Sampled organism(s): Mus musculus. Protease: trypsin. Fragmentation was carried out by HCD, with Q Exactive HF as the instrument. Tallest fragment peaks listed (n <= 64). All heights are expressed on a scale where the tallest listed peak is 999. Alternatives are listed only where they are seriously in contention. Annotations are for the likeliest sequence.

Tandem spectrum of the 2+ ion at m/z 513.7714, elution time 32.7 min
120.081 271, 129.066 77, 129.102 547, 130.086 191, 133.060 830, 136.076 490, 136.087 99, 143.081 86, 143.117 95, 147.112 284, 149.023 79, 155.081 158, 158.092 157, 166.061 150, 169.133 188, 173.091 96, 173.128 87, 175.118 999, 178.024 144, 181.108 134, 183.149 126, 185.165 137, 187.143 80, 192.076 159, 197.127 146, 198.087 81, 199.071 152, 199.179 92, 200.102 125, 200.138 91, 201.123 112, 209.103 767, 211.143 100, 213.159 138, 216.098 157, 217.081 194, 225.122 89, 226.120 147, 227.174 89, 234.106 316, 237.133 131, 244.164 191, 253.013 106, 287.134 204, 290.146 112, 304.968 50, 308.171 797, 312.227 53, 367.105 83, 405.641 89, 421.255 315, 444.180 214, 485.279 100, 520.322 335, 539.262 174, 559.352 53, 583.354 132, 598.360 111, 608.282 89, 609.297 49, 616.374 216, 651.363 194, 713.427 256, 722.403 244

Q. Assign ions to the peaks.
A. 133.060 is y1 +N | 234.106 is y2 +T | 209.103 is b2 +AH | 308.171 is b3 +V | 421.255 is b4 +I | 520.322 is b5 +V | 651.363 is b6 +M | 722.403 is b7 +A | 216.098 is y2-H2O | 217.081 is y2-NH3 | 287.134 is y3-H2O | 181.108 is a2 | 312.227 is VIV internal

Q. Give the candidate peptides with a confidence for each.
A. {"AHVIVMAATN": "99%"}

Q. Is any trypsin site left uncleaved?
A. The peptide contains none.

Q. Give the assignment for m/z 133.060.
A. The peak at m/z 133.060 is assigned to y1, which represents the last residue (N), charge 1+.

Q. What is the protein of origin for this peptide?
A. Transitional endoplasmic reticulum ATPase (Vcp, Q01853), residues 339 to 348.